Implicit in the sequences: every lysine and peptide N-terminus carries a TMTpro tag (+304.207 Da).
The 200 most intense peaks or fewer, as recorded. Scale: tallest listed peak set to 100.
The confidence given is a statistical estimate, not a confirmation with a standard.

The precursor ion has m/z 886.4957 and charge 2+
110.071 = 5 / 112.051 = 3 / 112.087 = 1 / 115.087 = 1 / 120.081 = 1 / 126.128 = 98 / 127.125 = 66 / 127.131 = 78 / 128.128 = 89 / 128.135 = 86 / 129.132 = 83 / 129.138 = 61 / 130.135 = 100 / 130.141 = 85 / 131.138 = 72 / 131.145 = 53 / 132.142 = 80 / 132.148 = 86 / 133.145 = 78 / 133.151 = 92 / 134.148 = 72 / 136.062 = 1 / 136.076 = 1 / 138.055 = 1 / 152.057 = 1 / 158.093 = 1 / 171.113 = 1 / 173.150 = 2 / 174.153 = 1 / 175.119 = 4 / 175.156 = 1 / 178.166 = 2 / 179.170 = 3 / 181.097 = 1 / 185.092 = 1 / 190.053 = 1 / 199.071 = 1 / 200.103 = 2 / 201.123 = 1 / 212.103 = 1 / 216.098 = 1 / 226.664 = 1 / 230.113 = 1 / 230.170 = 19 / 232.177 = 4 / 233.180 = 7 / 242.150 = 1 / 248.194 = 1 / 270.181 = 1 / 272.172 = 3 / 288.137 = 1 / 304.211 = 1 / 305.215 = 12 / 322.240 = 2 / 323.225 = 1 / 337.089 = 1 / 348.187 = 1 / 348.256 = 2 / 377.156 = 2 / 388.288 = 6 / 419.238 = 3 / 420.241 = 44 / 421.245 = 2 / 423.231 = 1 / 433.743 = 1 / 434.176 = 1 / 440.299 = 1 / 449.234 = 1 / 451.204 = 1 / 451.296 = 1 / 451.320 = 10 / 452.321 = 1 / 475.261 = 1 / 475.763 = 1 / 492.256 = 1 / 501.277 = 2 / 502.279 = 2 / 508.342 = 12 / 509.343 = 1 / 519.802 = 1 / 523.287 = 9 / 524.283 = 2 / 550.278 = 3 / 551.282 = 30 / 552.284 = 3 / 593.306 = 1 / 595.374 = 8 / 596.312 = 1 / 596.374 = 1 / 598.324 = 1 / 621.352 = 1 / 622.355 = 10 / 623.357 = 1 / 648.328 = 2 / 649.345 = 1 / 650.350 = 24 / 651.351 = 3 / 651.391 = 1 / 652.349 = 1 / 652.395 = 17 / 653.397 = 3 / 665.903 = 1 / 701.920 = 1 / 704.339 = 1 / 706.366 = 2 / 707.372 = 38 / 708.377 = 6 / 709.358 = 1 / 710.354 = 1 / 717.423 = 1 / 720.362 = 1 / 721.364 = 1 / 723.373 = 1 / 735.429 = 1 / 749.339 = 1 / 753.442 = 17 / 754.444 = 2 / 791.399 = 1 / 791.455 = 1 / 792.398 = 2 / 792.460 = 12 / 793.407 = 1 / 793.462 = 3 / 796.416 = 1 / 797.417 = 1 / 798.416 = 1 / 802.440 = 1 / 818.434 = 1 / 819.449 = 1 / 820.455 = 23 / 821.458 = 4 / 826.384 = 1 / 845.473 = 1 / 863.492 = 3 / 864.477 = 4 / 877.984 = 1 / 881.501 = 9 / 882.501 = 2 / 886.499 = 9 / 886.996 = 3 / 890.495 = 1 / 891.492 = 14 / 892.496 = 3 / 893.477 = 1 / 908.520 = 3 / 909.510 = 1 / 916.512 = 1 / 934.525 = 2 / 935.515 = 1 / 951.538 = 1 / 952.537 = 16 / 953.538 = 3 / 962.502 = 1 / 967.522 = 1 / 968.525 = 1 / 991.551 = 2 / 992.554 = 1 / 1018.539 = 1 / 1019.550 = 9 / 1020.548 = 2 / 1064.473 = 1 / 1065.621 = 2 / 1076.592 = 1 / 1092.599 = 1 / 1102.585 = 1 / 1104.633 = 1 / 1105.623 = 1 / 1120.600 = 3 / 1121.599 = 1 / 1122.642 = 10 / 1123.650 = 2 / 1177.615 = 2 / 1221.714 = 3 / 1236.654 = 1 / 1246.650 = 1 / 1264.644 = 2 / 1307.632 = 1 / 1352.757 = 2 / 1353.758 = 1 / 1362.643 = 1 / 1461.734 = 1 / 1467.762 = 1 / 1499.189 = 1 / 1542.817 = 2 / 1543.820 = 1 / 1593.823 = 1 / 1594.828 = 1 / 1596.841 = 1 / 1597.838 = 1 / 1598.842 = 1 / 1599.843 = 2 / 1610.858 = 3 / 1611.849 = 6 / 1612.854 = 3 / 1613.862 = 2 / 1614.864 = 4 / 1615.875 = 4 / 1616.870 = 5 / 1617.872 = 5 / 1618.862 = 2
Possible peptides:
* DMVGIAQTGSGK	99%
Elemental formula: C63[13C]14H132N16[15N]4O24S
Monoisotopic mass: 1770.9795 Da
Precursor mass error: -1.5 ppm
Matched intensity: 90%
Protein: Probable ATP-dependent RNA helicase DDX17 (DDX17, Q92841)
Location: 210-221
Observed mass: 1770.977 Da
Stretches of unproven order: none
Peak identities: 130.135 [tag reporter]; 126.128 [tag reporter]; 133.151 [tag reporter]; 128.128 [tag reporter]; 132.148 [tag reporter]; 128.135 [tag reporter]; 130.141 [tag reporter]; 129.132 [tag reporter]; 132.142 [tag reporter]; 127.131 [tag reporter]; 133.145 [tag reporter]; 134.148 [tag reporter]; 131.138 [tag reporter]; 127.125 [tag reporter]; 129.138 [tag reporter]; 131.145 [tag reporter]; 420.241 [b1]; 707.372 [b4]; 551.282 [b2]; 650.350 [b3]; 820.455 [b5]; 652.395 [y4]; 753.442 [y5]; 952.537 [y7]; 891.492 [b6]; 305.215 [cleaved tag]; 792.460 [a5]; 508.342 [y2]; 1122.642 [y9]; 451.320 [y1]; 622.355 [a3]; 1019.550 [b7]; 881.501 [y6]; 886.499 [parent++]; 523.287 [a2]; 595.374 [y3]; 708.377 [b4 isotope]; 864.477 [y6-NH3]; 821.458 [b5 isotope]; 863.492 [y6-H2O]; 1120.600 [b8]; 552.284 [b2 isotope]; 892.496 [b6 isotope]; 1221.714 [y10]; 651.351 [b3 isotope]; 653.397 [y4 isotope]; 953.538 [y7 isotope]; 886.996 [parent++ isotope]; 793.462 [a5 isotope]; 1123.650 [y9 isotope]; 421.245 [b1 isotope]; 1352.757 [y11]; 1065.621 [y8]; 1177.615 [b9]; 991.551 [a7]; 1020.548 [b7 isotope]; 934.525 [y7-H2O]; 754.444 [y5 isotope]; 200.103 [int AQ]; 882.501 [y6 isotope]; 1264.644 [b10]; 1102.585 [b8-H2O]; 171.113 [int GI]; 288.137 [int MVG]; 735.429 [y5-H2O]; 242.150 [int GIA]; 1104.633 [y9-H2O]; 1236.654 [a10]; 623.357 [a3 isotope]; 212.103 [int QT-H2O]; 452.321 [y1 isotope]; 1121.599 [b8 isotope]; 652.349 [b3 2nd isotope]; 992.554 [a7 isotope]; 1353.758 [y11 isotope]; 509.343 [y2 isotope]; 596.374 [y3 isotope]; 802.440 [b5-H2O]; 1105.623 [y9-NH3]; 230.113 [int QT]; 877.984 [parent-NH3++]; 1246.650 [b10-H2O]; 270.181 [int VGI]; 1092.599 [a8]; 935.515 [y7-NH3]

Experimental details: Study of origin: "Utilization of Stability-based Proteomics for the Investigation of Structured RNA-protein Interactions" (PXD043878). The sample is from Homo sapiens. Sample conditions: strain: LNCaP; material: nuclear lysate. Proteolysis: trypsin. Recorded with HCD fragmentation (instrument: Orbitrap Exploris 480).